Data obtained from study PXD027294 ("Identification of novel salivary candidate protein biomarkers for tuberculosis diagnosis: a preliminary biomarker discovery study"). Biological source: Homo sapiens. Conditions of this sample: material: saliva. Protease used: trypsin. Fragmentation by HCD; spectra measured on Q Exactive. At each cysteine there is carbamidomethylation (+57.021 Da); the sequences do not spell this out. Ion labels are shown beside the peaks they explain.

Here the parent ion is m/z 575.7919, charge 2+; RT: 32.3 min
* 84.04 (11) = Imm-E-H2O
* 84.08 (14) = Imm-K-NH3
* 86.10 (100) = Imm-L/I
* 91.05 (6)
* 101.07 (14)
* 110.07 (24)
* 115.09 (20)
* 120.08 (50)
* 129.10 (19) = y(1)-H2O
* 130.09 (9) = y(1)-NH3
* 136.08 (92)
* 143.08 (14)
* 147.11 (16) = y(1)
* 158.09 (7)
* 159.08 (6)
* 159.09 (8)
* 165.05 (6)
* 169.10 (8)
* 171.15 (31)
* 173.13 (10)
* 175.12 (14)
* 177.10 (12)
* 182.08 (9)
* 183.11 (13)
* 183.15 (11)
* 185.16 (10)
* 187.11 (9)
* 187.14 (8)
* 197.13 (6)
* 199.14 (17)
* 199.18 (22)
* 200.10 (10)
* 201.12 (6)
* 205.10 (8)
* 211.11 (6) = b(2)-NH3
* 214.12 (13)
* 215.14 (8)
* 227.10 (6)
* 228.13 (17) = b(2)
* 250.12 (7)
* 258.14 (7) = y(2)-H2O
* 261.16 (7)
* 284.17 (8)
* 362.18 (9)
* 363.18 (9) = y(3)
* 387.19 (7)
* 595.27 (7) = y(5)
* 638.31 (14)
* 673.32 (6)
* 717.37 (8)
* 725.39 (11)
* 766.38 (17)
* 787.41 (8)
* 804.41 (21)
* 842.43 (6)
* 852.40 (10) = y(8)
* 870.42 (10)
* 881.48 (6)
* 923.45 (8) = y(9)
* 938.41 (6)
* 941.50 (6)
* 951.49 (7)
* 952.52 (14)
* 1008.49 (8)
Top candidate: LNAGSLTMSEK
Confidence in the match: fairly high, 85%
Monoisotopic mass: 1149.5700 Da
Explained intensity: 26%
Bond coverage: 5 of 10
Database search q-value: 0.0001
Species: Homo sapiens
Precursor neutral mass: 1149.569 Da
Termini: one end was not made by the enzyme
Order not fixed by the main ion series: L1-N2, G4-L6, T7-M8, S9-E10